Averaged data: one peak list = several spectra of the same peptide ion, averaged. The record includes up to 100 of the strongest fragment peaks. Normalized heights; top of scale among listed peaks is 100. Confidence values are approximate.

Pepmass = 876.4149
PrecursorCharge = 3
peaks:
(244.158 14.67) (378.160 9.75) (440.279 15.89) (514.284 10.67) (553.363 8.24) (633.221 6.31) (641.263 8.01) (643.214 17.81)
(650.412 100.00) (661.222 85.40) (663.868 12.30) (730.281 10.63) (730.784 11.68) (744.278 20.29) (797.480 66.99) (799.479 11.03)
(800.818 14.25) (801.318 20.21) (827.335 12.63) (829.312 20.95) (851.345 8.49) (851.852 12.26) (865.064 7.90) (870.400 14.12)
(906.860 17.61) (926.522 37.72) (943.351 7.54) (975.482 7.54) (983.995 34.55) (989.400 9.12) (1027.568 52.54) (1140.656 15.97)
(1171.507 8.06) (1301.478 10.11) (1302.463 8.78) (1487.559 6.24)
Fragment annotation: internal-TEF at 378.160, y4 at 440.279, y9++ at 514.284, y5 at 553.363, a6 at 633.221, internal-PANN(deam)GW at 641.263, b6-H2O at 643.214, y6 at 650.412, b6 at 661.222, y11++ at 663.868, y7 at 797.480, a8 at 801.318, b8 at 829.312, precursor-H2O+++ at 870.400, y8 at 926.522, b9 at 943.351, y17-NH3++ at 975.482, y17++ at 983.995, y9 at 1027.568, y10 at 1140.656, b12 at 1301.478, b12 13C at 1302.463, b13 at 1487.559
Sequence: AETDDEPANN(deam)GWWLTEFPLPVPK [95%]
Mods: deamidation on N10
Theoretical neutral mass: 2626.2227 Da
Intensity explained: 78%
Cleavages seen: 11 of 22
Residues whose order the peaks leave open: A1-E6, P7-A8, N10-W12, P20-K23

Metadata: The biological source of the sample is Zea mays. Fragmentation was carried out by CID.